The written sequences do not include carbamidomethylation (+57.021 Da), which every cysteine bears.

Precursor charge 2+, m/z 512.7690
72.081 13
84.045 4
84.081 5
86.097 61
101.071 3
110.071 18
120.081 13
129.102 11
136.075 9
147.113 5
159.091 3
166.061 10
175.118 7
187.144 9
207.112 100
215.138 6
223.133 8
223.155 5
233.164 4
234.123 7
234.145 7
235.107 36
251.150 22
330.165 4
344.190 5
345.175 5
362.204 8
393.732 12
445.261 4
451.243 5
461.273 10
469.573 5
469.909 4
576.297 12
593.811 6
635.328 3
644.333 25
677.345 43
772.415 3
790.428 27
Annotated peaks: a2 207.11 | imm L/I 86.10 | y6 677.35 | b2 235.11 | y7 790.43 | imm F 120.08 | imm V 72.08 | y5 576.30 | y1-H2O 129.10 | y4 461.27 | int IT-CO 187.14 | y3 362.20 | y2 234.15 | int IT 215.14 | y1 147.11 | imm K-NH3 84.08 | y3-NH3 345.18 | y3-H2O 344.19 | imm Q-NH3 84.05 | int ITD 330.17 | imm Q 101.07 | y7-H2O 772.42
Best candidate: SFITDVQSK (almost certain, 99%)
Elemental formula: C45H73N11O16
Theoretical neutral mass: 1023.5237 Da
Bond coverage: 7 of 8
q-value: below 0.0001
Source protein: L-type lectin-like domain-containing protein (A0A7M7QLK1)
Protein positions: 403-411
Measured neutral mass: 1023.523 Da
Stretches of unproven order: S1-F2

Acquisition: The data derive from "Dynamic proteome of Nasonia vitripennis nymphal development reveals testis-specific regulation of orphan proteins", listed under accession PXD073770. Organism(s): Nasonia vitripennis. Enzyme: trypsin. Tandem mass spectra were obtained on Q Exactive HF.